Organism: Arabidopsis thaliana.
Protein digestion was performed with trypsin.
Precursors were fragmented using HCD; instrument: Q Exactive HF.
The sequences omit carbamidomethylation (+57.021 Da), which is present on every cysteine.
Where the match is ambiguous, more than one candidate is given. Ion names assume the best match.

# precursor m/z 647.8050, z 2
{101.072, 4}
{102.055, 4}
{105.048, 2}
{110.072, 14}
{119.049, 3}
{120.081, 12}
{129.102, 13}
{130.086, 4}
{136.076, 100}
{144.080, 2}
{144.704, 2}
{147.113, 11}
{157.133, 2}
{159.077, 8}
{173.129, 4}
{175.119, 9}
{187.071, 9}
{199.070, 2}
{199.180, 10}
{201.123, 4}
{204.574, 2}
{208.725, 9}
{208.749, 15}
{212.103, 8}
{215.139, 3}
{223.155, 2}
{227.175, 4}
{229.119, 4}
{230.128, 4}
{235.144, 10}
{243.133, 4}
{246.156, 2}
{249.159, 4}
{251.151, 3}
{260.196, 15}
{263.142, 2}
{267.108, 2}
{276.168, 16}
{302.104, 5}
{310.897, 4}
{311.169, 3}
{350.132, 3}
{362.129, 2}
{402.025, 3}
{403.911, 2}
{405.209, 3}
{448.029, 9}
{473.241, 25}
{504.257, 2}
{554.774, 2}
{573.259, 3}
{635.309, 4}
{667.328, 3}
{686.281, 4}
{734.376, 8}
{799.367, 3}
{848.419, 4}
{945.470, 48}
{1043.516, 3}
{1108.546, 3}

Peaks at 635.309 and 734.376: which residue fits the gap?
With a residue mass of 99.068, valine (V) matches the gap of 99.067.

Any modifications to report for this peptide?
No.

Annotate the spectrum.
[(147.113, "y1"), (260.196, "y2"), (635.309, "y5"), (734.376, "y6"), (848.419, "y7"), (945.470, "y8"), (473.241, "y8++"), (1108.546, "y9"), (554.774, "y9++"), (187.071, "b2"), (350.132, "b3"), (129.102, "y1-H2O"), (130.086, "y1-NH3"), (159.077, "a2"), (201.123, "int. DL-CO"), (212.103, "int. PN"), (229.119, "int. DL"), (311.169, "int. PNV"), (686.281, "int. PNVMED"), (102.055, "imm E"), (136.076, "imm Y")]

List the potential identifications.
1. DAYPNVMEDLK - 99%

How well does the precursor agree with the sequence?
The theoretical value, m/z 647.8028, yields a relative error of +3.4 ppm.